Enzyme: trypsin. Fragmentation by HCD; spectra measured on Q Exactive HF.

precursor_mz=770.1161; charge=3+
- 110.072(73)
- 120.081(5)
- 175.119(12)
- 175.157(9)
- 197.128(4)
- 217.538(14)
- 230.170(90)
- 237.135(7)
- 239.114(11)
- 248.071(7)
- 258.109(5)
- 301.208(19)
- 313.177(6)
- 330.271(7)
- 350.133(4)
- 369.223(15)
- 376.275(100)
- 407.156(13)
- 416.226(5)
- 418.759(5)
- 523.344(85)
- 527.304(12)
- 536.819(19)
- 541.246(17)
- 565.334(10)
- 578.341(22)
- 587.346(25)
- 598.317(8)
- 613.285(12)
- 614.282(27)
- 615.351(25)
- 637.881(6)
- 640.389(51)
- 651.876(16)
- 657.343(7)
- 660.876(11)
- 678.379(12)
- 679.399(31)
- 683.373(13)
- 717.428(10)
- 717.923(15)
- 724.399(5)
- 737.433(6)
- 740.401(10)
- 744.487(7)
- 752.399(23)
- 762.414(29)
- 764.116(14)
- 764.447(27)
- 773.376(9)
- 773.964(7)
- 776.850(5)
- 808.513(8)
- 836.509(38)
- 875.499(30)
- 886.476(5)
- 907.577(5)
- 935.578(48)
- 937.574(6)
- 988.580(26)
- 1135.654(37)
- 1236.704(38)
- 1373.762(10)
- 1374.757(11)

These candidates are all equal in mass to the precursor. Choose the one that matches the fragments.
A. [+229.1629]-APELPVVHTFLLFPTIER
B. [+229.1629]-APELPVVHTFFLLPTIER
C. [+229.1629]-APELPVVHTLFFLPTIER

A = [+229.1629]-APELPVVHTFLLFPTIER. In terms of matched b and y ions, the counts are 19 for A, 15 for B and 15 for C.

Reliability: 0.99
Explained peaks: y(1) (175.119); y(5) (615.351); y(6) (762.414); y(7) (875.499); y(8) (988.580); y(9) (1135.654); y(10) (1236.704); y(11) (1373.762); b(1) (301.208); b(3) (527.304); b(4) (640.389); b(5) (737.433); b(6) (836.509); b(7) (935.578); b(8)++ (536.819); b(9)++ (587.346); b(10)++ (660.876); b(11)++ (717.428); b(12)++ (773.964); y(5)-NH3 (598.317); y(11)-H2O++ (678.379); b(9)-H2O++ (578.341); b(10)-H2O++ (651.876); a(6) (808.513); a(7) (907.577); precursor-H2O+++ (764.116); precursor-NH3+++ (764.447); PV internal (197.128); VH internal (237.135); HT internal (239.114); immonium H (110.072); immonium F (120.081); intact tag (230.170); b(11)++ M+1 (717.923); y(11) M+1 (1374.757)